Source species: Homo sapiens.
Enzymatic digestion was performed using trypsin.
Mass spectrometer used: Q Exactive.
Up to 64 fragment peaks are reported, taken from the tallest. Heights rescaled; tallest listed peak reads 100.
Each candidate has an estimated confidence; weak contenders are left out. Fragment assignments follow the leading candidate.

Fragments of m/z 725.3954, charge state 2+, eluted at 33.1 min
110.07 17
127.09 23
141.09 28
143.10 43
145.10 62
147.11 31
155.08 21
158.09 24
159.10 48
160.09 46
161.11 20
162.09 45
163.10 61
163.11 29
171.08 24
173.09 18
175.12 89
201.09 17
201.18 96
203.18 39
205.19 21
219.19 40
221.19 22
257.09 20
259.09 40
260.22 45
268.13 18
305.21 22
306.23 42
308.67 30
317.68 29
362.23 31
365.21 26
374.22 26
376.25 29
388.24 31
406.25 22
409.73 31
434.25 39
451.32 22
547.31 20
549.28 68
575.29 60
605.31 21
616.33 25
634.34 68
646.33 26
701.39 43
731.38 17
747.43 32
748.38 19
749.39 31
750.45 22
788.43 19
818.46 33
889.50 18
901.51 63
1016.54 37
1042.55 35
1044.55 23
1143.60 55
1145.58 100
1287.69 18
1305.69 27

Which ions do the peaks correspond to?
[(158.09, "y1-NH3"), (175.12, "y1"), (406.25, "a1"), (434.25, "b1"), (549.28, "b2"), (701.39, "y6"), (731.38, "b4-H2O"), (749.39, "b4"), (788.43, "y7"), (901.51, "y8"), (1016.54, "y9")]

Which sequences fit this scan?
1. [+304.2054]-EDLSPSITQR [99%]

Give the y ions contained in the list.
y1, y6, y7, y8 and y9.

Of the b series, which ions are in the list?
b1, b2 and b4.